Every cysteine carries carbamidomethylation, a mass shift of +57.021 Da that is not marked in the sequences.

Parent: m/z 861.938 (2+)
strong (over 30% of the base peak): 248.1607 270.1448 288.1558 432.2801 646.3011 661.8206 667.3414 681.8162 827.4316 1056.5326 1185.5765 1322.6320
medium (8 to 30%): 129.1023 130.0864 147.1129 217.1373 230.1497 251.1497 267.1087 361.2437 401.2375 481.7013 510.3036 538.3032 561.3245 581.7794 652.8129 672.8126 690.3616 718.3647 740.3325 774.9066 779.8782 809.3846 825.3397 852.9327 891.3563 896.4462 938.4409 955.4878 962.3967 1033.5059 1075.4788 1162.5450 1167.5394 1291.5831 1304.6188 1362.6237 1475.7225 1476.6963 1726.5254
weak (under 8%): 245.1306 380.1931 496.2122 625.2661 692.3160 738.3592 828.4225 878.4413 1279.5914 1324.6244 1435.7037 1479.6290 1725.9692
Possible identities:
* SSIIHETQHEEALTK [99%]
Elemental formula: C73H119N21O27
Calculated monoisotopic mass: 1721.8584 Da
Share of listed intensity explained: 85%
Backbone bonds with an ion: 13 of 14
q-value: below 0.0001
Protein match: Titin (sls, Q9I7U4)
Measured neutral mass: 1721.861 Da
Residues the ladder does not order: none
Peak assignments: y1-H2O (129.1023), y1-NH3 (130.0864), y1 (147.1129), y2-H2O (230.1497), y2 (248.1607), int. IH (251.1497), int. HE (267.1087), b3-H2O (270.1448), b3 (288.1558), y3 (361.2437), int. IHE (380.1931), b4 (401.2375), y4 (432.2801), int. HETQ (496.2122), a5 (510.3036), b5 (538.3032), y5 (561.3245), b10(2+) (581.7794), b11(2+) (646.3011), y11-H2O(2+) (652.8129), y11(2+) (661.8206), b6 (667.3414), b12-H2O(2+) (672.8126), b12(2+) (681.8162), y6 (690.3616), y12(2+) (718.3647), b13(2+) (738.3592), y13(2+) (774.9066), b14-H2O(2+) (779.8782), y7 (827.4316), prec-H2O(2+) (852.9327), b8-H2O (878.4413), b8 (896.4462), y8 (955.4878), b9 (1033.5059), y9 (1056.5326), b10 (1162.5450), y10 (1185.5765), b11 (1291.5831), y11-H2O (1304.6188), y11 (1322.6320), b12 (1362.6237), y12 (1435.7037), b13 (1475.7225)

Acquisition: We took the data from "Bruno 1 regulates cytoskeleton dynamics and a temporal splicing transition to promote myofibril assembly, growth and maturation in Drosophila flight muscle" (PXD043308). Taxonomy: Drosophila melanogaster. Sample conditions: material: flight muscle. Protease: trypsin. Spectra were acquired by HCD fragmentation; the instrument was Q Exactive HF.